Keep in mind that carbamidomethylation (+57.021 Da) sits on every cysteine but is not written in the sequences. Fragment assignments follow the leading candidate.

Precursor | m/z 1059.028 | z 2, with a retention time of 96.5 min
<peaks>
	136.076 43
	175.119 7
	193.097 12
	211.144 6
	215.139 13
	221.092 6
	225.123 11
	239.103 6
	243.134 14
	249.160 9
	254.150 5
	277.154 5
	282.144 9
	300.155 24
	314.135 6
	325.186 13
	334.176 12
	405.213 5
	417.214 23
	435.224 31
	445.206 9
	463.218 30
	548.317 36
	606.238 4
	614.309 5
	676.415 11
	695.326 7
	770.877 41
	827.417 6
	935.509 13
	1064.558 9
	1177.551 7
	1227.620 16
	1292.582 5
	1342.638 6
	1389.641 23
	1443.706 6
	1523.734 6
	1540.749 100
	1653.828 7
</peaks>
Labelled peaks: 136.076 imm. Y; 175.119 y1; 193.097 GY-CO internal; 211.144 IP internal; 215.139 a2; 221.092 GY internal; 225.123 b2-H2O; 243.134 b2; 249.160 YI-CO internal; 277.154 YI internal; 282.144 b3-H2O; 300.155 b3; 314.135 PTD internal; 334.176 IGY internal; 435.224 a4; 445.206 b4-H2O; 463.218 b4; 548.317 y4; 606.238 PTDYE internal; 614.309 y9^2; 676.415 y5; 770.877 y12^2; 827.417 y13^2; 935.509 y7; 1064.558 y8; 1227.620 y9; 1342.638 y10; 1443.706 y11; 1523.734 y12-NH3; 1540.749 y12; 1653.828 y13
Proposed sequence: EIGYIPTDYECVKPIYR as its M+1 isotope (90%)
Modified residues: only the fixed ones; Theoretical neutral mass: 2115.0347 Da; Backbone bonds with an ion: 12 of 16; Measured neutral mass: 2116.041 Da (M+1 peak); Stretches of unproven order: E1-I2, C11-V12, P14-Y16

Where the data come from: Species of origin: Helicobacter cinaedi CCUG 18818 = ATCC BAA-847. Proteome of Helicobacter cinaedi strain BAA-847 was profiled under standard culture conditions and after 24 h infection of M1-type macrophages derived from donor blood, to find proteins linked to pathogenicity and foam cell formation. The sample: strain: ATCC BAA-847. Protease for the digest: trypsin. Which instrument? Q Exactive HF.